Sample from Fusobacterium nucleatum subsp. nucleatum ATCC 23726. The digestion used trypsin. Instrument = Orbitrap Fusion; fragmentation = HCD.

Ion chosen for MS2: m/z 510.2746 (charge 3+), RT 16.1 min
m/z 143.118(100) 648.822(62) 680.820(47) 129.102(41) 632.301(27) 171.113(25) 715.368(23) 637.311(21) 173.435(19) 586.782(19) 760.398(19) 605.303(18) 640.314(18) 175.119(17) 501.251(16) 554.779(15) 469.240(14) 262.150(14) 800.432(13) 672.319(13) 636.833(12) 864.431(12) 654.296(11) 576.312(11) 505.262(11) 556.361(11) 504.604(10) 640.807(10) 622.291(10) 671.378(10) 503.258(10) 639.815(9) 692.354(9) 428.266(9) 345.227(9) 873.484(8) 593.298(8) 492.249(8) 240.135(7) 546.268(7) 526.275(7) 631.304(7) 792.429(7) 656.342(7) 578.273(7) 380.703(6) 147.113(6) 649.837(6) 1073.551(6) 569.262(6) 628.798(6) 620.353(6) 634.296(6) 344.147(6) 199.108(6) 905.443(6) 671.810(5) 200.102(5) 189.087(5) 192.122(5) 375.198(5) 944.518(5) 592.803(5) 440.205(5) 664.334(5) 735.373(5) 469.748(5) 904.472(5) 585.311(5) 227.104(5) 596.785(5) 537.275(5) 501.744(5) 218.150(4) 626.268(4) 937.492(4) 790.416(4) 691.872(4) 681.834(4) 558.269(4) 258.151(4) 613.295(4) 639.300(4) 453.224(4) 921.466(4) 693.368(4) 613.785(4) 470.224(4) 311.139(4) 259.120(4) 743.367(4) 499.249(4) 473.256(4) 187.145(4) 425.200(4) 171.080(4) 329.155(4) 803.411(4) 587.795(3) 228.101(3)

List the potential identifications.
KQAQEAIKEQAER
Confidence: 99%
Competing matches: -

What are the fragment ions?
175.119 y1, 240.135 b2-17, 375.198 y3, 380.703 y6^2, 503.258 y4, 504.604 precursor-17^3, 505.262 b9-17^2, 592.803 y10-17^2, 632.301 y5, 636.833 y11^2, 656.342 b6, 692.354 y12-17^2, 743.367 y6-17, 760.398 y6, 873.484 y7, 944.518 y8, 1073.551 y9